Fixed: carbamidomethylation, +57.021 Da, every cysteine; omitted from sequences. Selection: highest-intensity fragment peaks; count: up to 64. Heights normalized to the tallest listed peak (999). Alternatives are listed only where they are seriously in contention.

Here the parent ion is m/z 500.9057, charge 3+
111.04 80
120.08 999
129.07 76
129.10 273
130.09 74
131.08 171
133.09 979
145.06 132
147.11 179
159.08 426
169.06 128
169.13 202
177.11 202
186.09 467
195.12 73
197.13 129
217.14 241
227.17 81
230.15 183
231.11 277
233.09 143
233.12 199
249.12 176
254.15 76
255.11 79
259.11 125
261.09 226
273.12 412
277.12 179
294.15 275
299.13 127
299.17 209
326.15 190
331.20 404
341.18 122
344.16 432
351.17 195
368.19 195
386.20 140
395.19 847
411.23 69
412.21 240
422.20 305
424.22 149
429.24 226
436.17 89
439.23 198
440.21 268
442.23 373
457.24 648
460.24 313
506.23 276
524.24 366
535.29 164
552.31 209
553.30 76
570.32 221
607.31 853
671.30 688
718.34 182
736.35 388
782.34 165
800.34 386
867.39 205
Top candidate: ASGQILMEFETM[Oxidation]K
Probability: 0.99
Next best: none close
PTMs: oxidation on M12 | Calculated mass: 1499.7000 Da | Backbone bonds with an ion: 10 of 12 | Protein's organism: Homo sapiens | Neutral mass: 1499.695 Da | Order taken from the database: A1-S2, G3-Q4
Peak assignments: y(1) +K = 147.11, y(2) +M[Oxidation] = 294.15, y(3) +T = 395.19, y(4) +E = 524.24, y(5) +F = 671.30, y(6) +E = 800.34, b(2) +AS = 159.08, b(4) +GQ = 344.16, b(5) +I = 457.24, b(6) +L = 570.32, y(1)-H2O = 129.10, y(1)-NH3 = 130.09, y(2)-CH4SO = 230.15, y(2)-NH3 = 277.12, y(3)-CH4SO = 331.20, y(4)-CH4SO = 460.24, y(4)-H2O = 506.23, y(5)-CH4SO = 607.31, y(6)-CH4SO = 736.35, y(6)-H2O = 782.34, y(7)-CH4SO = 867.39, b(4)-H2O = 326.15, b(5)-H2O = 439.23, b(5)-NH3 = 440.21, b(6)-H2O = 552.31, a(2) = 131.08, a(5) = 429.24, int. SG = 145.06, int. GQ = 186.09, int. IL = 227.17, int. ME-CO = 233.09, int. SGQ-H2O = 255.11, int. ME = 261.09, int. SGQ = 273.12, int. GQI = 299.17, int. SGQI = 386.20, imm F = 120.08

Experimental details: Organism(s): Homo sapiens. Digestion of the proteins employed trypsin. Fragmentation by HCD.